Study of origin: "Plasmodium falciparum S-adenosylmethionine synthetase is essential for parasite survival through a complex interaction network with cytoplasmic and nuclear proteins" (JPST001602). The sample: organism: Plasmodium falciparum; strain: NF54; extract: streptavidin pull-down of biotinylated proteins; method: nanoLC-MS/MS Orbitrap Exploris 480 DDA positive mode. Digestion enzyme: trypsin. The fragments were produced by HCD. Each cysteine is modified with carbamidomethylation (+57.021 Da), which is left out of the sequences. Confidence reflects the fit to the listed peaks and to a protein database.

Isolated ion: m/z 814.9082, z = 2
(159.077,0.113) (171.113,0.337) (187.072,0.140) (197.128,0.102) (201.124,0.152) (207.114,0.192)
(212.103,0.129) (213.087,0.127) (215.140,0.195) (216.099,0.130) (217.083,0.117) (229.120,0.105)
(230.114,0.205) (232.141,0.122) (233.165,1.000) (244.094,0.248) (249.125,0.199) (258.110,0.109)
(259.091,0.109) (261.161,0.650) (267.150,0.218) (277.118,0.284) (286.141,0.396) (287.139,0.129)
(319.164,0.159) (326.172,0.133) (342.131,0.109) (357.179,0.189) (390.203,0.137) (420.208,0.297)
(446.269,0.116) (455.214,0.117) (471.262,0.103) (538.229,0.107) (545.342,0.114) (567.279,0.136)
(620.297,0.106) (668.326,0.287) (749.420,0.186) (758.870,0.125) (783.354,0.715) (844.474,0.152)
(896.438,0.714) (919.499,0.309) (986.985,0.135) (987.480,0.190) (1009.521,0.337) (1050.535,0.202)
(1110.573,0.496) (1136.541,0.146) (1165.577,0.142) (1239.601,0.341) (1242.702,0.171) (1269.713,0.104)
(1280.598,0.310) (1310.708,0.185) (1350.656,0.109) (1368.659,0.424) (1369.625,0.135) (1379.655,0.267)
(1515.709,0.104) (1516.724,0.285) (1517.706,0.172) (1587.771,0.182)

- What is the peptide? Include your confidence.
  {"IFEETLIDTFTGDK": "confident"}

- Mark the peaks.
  {"a2": 233.165, "y7": 783.354, "y8": 896.438, "b2": 261.161, "y10": 1110.573, "y12": 1368.659, "y11": 1239.601, "y9": 1009.521, "y4": 420.208, "y6": 668.326, "FE internal": 277.118, "TF internal": 249.125, "TL internal": 215.140, "y3": 319.164, "ID-CO internal": 201.124, "b3": 390.203, "y5": 567.279, "DT internal": 217.083, "TG internal": 159.077, "EE internal": 259.091, "y12-H2O": 1350.656, "b5": 620.297, "ID internal": 229.120, "y13": 1515.709, "TL-H2O internal": 197.128}

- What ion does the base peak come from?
  The annotation at m/z 233.165 is a2, which stands for the first 2 residues (IF), charge 1+, minus CO.

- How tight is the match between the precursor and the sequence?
  The calculated m/z equals 814.9063; accordingly, the error equals +2.3 ppm.

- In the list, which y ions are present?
  y3, y4, y5, y6, y7, y8, y9, y10, y11, y12 and y13.